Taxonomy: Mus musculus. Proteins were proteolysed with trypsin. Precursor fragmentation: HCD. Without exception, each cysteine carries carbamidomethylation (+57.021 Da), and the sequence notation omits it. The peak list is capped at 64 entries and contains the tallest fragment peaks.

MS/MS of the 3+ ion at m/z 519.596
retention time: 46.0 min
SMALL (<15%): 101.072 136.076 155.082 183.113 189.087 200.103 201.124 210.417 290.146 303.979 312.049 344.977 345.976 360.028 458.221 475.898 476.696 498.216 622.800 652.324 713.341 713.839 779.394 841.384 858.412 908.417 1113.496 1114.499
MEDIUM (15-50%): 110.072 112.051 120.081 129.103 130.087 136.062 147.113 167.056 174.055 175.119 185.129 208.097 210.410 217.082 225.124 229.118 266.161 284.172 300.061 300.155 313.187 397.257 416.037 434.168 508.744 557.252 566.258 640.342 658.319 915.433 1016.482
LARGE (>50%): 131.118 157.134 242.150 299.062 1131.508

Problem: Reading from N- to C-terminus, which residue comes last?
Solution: K, that is, lysine.

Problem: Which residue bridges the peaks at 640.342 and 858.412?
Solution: The separation is 218.070, consistent with tryptophan (W) with dioxidation at residue mass 218.069.

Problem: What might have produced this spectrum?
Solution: LQALDTGW[+31.9898]NELHK
Assignment confidence: good

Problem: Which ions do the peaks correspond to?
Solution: immonium Q at 101.072; immonium H at 110.072; y1-H2O at 129.103; y1-NH3 at 130.087; y1 at 147.113; AL-CO internal at 157.134; AL internal at 185.129; DT-CO internal at 189.087; QA internal at 200.103; LD-CO internal at 201.124; DT internal at 217.082; b2-NH3 at 225.124; LD internal at 229.118; b2 at 242.150; y2-H2O at 266.161; y2 at 284.172; ALD internal at 300.155; b3 at 313.187; y3 at 397.257; y7++ at 458.221; y8++ at 508.744; y9-H2O++ at 557.252; y9++ at 566.258; y10++ at 622.800; y5 at 640.342; y11++ at 658.319; y12-H2O++ at 713.341; y12-NH3++ at 713.839; y6-NH3 at 841.384; y6 at 858.412; y7 at 915.433; y8 at 1016.482; y9-H2O at 1113.496; y9-H2O isotope at 1114.499; y9 at 1131.508